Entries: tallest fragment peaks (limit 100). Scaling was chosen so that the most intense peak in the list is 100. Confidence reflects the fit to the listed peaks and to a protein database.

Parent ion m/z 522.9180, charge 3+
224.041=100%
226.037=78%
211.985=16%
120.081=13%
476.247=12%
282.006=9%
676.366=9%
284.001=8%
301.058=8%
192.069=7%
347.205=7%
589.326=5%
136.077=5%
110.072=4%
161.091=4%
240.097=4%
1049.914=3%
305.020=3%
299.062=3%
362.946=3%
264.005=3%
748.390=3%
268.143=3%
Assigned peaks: y3 +TAR at 347.205, y4 +E at 476.247, y5 +I at 589.326, y6 +S at 676.366, imm(F) at 120.081
Likeliest peptide: FAGEQESAASIETAR
Confidence: 90%
Modified residues: none | Formula: C65H103N19O26 | Calculated monoisotopic mass: 1565.7322 Da | Precursor mass error: +0.0 ppm | Share of listed intensity explained: 15% | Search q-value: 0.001 | From protein: L-lactate permease (lutP, P71067) | Residues the ladder does not order: F1-A9, T13-R15

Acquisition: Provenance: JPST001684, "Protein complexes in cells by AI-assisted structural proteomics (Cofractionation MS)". The material is from Bacillus subtilis subsp. subtilis str. 168. Sample conditions: strain: 168. Proteins were digested with trypsin. Data were collected on Q Exactive.